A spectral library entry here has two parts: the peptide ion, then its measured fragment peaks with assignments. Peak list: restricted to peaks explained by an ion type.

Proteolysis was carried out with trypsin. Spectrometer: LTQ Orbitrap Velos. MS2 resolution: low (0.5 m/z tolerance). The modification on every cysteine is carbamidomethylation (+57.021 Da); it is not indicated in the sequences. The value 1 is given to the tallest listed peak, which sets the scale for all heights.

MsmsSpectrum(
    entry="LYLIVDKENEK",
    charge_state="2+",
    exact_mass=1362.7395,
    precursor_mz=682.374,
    data=[(249.12,0.26,"a2"),(277.10,0.43,"b2"),(390.21,0.53,"b3 or y3"),(544.44,0.78,"y9 2+"),(647.30,0.61,"y5"),(648.29,0.23,"y5 isotope"),(762.31,0.56,"y6"),(861.37,1.00,"y7"),(862.36,0.40,"y7 isotope"),(974.44,0.65,"y8"),(975.42,0.30,"y8 isotope"),(1087.48,0.28,"y9")]
)
Confidence in the match: 0.99